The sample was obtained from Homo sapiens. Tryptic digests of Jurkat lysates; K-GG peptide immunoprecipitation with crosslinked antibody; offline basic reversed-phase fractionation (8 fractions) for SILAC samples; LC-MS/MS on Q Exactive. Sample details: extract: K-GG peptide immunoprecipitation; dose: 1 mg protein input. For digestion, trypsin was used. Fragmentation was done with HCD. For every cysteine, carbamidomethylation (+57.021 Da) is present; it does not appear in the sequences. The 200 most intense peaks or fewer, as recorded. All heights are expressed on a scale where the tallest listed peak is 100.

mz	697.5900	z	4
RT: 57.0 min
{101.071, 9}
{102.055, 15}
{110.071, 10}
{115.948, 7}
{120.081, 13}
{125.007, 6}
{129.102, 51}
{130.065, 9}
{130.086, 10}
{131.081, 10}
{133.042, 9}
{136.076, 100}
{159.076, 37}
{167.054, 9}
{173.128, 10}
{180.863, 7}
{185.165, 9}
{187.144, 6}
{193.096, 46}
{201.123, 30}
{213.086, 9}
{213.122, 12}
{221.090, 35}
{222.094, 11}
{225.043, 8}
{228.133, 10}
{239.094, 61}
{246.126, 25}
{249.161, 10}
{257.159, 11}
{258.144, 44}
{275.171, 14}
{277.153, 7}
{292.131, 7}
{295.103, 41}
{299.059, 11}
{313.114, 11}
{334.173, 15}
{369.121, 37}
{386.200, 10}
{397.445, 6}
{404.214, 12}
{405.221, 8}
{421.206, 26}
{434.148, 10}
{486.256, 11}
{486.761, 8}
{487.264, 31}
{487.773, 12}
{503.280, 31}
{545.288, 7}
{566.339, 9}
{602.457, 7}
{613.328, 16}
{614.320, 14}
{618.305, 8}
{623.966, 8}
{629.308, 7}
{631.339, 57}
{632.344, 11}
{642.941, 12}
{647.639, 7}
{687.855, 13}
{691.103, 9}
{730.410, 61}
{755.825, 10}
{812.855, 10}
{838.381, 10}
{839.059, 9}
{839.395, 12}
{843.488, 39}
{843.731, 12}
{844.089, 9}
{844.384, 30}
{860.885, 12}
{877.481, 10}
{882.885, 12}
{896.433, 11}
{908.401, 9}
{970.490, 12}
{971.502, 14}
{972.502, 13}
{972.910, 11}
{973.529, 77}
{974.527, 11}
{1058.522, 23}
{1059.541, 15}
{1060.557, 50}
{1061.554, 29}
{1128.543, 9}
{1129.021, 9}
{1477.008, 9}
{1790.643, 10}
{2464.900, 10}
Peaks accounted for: Q immonium at 101.07 | E immonium at 102.06 | H immonium at 110.07 | F immonium at 120.08 | y1-H2O at 129.10 | y1-NH3 at 130.09 | a2 at 131.08 | C(cam) immonium at 133.04 | Y immonium at 136.08 | b2 at 159.08 | y2-H2O at 257.16 | b3 at 258.14 | y2 at 275.17 | y3-H2O at 386.20 | y3 at 404.21 | int. CIC at 434.15 | y4-NH3 at 486.26 | y4 at 503.28 | y5-H2O at 613.33 | y5-NH3 at 614.32 | y5 at 631.34 | y5 iso1 at 632.34 | y6 at 730.41 | y7 at 843.49 | y19^3 at 843.73 | b14^2 at 908.40 | y17^2 at 1128.54
Top candidate: TGVCICFYQHKEEYQLVQVEQK via the M+1 peak, probability 90%
Modified residues: only the fixed ones
Monoisotopic mass: 2785.3204 Da
Bond coverage: 10 of 21
From protein: Nucleolar RNA helicase 2 (DDX21, Q9NR30)
Position in protein: 534-555
Precursor neutral mass: 2786.331 Da (M+1 peak)